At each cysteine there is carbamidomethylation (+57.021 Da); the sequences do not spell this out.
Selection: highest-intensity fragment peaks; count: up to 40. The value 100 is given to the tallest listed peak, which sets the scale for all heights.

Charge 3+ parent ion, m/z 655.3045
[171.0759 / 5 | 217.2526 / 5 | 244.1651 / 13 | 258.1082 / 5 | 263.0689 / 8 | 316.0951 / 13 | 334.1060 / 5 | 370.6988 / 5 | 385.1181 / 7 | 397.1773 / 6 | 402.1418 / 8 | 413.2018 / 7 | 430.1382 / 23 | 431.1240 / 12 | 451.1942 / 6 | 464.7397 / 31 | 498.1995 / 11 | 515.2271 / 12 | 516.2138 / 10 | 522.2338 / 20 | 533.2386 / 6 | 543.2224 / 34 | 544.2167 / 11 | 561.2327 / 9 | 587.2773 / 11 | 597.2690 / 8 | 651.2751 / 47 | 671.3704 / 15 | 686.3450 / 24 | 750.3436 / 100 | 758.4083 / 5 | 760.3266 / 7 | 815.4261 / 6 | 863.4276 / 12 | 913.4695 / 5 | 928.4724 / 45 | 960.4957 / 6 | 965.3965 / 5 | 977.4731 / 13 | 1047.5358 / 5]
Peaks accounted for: y2 = 244.1651, y7 = 671.3704, y8 = 758.4083, y9 = 815.4261, y10 = 928.4724, y10++ = 464.7397, b11 = 965.3965, y8-H2O++ = 370.6988, int. P[+15.9949]GS = 258.1082
Interpretation: DGPP[+15.9949]GPP[+15.9949]GSNGAP[+15.9949]GSP[+15.9949]GISGPK 25%
Measured neutral mass: 1962.892 Da

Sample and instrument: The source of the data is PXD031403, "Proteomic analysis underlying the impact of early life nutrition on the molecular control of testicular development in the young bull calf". Organism of origin: Bos taurus. Holstein bull calves were fed a high or moderate plane of nutrition for the first 12 weeks of life. Testes parenchyma proteomes were compared to see how early life nutrition affects testicular development. The sample: material: testes parenchyma. Proteolytic enzyme: trypsin. Setup: Q Exactive, HCD.